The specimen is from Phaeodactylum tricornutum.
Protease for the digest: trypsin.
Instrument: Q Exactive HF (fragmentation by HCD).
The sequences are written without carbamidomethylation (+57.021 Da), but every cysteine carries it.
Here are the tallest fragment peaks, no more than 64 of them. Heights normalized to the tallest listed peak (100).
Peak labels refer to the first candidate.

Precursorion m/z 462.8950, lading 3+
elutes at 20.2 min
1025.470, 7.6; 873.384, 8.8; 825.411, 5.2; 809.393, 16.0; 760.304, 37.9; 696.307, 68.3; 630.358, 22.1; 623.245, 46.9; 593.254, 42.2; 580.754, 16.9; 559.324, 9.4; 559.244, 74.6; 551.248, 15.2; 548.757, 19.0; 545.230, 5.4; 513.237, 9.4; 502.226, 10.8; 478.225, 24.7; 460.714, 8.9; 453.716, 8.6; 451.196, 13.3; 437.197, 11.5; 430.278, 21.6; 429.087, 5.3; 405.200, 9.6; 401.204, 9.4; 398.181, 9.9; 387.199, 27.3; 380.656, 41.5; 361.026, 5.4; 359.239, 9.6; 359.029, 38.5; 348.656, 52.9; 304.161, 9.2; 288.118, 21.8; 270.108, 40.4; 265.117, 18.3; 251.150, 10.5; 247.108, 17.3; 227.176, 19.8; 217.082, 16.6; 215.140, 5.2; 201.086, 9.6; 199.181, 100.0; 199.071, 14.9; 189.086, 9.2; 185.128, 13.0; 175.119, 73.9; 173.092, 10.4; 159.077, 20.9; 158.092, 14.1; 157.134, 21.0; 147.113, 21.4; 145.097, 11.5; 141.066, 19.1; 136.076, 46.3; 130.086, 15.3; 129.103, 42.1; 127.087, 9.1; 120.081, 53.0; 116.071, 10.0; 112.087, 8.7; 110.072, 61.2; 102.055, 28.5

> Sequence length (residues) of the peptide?
12 residues in total.

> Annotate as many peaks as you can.
175.119 (y1 +R), 304.161 (y2 +E), 451.196 (y3 +M(ox)), 623.245 (y5 +GD), 760.304 (y6 +H), 380.656 (y6(2+)), 873.384 (y7 +L), 437.197 (y7(2+)), 545.230 (y9(2+) +SE), 580.754 (y10(2+) +A), 227.176 (b2 +LL), 158.092 (y1-17), 387.199 (y3-64), 502.226 (y4-64), 559.244 (y5-64), 696.307 (y6-64), 348.656 (y6-64(2+)), 809.393 (y7-64), 405.200 (y7-64(2+)), 1025.470 (y9-64), 513.237 (y9-64(2+)), 548.757 (y10-64(2+)), 199.181 (a2), 270.108 (internal ASE-18), 288.118 (internal ASE), 401.204 (internal LASE), 102.055 (Imm-E), 110.072 (Imm-H), 112.087 (Imm-R-17)

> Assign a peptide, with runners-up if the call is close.
1. LLASELHGDM(ox)ER [confident, 99%]